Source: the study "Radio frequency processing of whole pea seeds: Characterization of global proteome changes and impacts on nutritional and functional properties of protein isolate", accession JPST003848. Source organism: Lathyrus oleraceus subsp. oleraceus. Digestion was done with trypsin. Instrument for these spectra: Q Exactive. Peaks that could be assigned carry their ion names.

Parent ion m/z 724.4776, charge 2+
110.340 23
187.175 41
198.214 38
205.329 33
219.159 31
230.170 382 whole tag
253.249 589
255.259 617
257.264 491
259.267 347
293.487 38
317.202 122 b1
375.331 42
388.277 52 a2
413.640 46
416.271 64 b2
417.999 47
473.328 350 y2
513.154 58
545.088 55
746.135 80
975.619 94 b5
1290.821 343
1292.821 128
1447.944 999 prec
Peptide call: [+229.1629]-SVTTK[+229.1629]PK[+229.1629]
Probability: 85%
Other possibilities: nothing close
Chemical formula: C57[13C]12H121N12[15N]3O17
Monoisotopic mass: 1446.9378 Da
Cleavages seen: 3 of 6
Order not shown by the fragments: T3-K5, P6-K7